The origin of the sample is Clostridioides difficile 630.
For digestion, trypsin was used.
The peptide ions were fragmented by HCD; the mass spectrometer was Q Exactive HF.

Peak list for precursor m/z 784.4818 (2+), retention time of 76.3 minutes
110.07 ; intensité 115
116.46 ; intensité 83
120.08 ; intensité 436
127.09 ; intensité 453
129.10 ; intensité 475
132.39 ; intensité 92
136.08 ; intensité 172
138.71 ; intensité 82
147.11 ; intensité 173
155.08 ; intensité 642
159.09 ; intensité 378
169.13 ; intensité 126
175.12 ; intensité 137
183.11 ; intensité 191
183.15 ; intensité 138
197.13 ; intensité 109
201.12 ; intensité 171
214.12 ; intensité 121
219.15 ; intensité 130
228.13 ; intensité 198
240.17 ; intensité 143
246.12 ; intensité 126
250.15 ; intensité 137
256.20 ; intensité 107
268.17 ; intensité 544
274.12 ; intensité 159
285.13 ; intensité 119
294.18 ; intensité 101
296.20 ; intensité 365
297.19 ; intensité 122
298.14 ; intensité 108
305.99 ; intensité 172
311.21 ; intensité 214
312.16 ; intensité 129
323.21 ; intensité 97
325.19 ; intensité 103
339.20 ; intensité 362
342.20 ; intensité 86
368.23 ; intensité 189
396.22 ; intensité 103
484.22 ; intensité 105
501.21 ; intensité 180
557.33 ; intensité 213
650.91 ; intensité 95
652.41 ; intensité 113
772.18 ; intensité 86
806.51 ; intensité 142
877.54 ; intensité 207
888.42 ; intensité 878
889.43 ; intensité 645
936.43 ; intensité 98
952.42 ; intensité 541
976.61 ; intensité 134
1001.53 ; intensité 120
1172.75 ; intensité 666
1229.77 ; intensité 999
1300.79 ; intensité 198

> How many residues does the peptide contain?
16 residues long.

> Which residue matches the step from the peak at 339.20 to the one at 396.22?
They sit 57.02 apart, and that matches glycine (G) (residue mass 57.02).

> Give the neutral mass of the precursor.
That works out to 1566.949 Da: (m/z − 1.00728) × 2.

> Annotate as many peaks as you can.
1229.77,y12
1172.75,y11
155.08,b2
268.17,b3
129.10,y1-H2O
127.09,a2
120.08,immonium F
296.20,int(PVV)
339.20,b4
311.21,a4
877.54,y8
1300.79,y13
368.23,a5
147.11,y1
240.17,a3
806.51,y7
250.15,b3-H2O
976.61,y9
169.13,int(PV-CO)
197.13,int(PV)
325.19,int(AGPV)
396.22,b5
650.91,y13^2+

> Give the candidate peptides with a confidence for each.
#1 GPLAGPVVASVVVFKK | 99%